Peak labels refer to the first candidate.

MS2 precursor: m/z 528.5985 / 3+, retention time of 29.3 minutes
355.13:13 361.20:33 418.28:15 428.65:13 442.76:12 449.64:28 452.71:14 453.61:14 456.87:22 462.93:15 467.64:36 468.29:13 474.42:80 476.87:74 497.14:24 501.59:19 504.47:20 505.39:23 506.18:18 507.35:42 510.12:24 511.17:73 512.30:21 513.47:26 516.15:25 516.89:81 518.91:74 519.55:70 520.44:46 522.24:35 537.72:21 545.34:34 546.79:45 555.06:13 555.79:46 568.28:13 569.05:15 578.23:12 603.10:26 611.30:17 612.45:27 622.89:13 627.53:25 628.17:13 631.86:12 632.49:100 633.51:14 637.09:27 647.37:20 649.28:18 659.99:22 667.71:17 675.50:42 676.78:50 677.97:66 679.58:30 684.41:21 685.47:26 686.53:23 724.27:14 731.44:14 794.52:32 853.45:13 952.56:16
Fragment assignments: {"361.20": "y3 +EGR", "474.42": "y4 +I", "545.34": "y5 +A", "632.49": "y6 +S", "731.44": "y7 +V", "684.41": "y14++", "853.45": "b9", "952.56": "b10 +V", "476.87": "b10++", "555.79": "b12++ +SA", "612.45": "b13++ +I", "676.78": "b14++ +E", "633.51": "y6 isotope"}
ID: ESAHGVQSGVSAIEGR
Match probability: 99%
Elemental formula: C64H106N22O25
Calculated monoisotopic mass: 1582.7699 Da
Share of listed intensity explained: 27%
Bonds covered: 7 of 15
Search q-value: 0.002
Protein's organism: Mus musculus
Precursor neutral mass: 1582.774 Da
Residues the ladder does not order: E1-S2, A3-G9, G15-R16

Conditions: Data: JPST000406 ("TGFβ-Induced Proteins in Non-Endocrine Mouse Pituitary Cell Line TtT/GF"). The material is from Mus musculus. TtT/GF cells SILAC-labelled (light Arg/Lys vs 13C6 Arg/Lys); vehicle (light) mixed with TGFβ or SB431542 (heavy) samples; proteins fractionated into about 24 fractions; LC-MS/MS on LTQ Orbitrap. Sample conditions: strain: TtT/GF; material: cultured cells; silac mix: vehicle (light) and TGFβ (heavy); fraction: fraction 9. Proteins were proteolysed with trypsin. Tandem mass spectra were obtained on LTQ Orbitrap. Fragment m/z values are accurate only to about 0.5.